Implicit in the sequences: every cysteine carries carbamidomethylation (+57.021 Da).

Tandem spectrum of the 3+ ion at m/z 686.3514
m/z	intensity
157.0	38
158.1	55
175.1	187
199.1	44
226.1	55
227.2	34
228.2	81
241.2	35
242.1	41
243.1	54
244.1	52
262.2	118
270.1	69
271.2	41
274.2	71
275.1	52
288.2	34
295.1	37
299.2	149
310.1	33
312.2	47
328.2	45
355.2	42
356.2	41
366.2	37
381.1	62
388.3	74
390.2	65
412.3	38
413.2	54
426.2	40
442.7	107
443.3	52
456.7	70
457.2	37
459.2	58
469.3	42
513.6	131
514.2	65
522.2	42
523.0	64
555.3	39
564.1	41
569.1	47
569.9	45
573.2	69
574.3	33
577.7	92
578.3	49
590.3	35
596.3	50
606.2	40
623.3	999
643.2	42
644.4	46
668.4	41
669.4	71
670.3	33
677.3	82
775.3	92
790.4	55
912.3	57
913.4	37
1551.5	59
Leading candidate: SDFPRGDHNQLISSIKDK
Estimated confidence: 99%
Chemical formula: C88H141N27O30 | Precursor error: -0.7 ppm | Matched intensity: 24% | From protein: Hydroxyacylglutathione hydrolase GloC (gloC, P75849) | Position in protein: 161-178 | Stretches of unproven order: S1-D7, S14-I15, D17-K18
Fragment matches: y2 +DK 262.2, y3 +K 390.2, y5 +SI 590.3, y6 +S 677.3, y7 +I 790.4, b7 775.3, b7^2 388.3, b8 +H 912.3, b8^2 456.7, b9^2 +N 513.6, b10^2 +Q 577.7, b6-NH3 643.2, a2 175.1, b8 isotope 913.4

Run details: Sample species: Escherichia coli. Recorded for this sample: material: cells. The digesting enzyme was trypsin. The mass spectrometer used for acquisition was Orbitrap Fusion Lumos. MS2 resolution: low (0.5 m/z tolerance).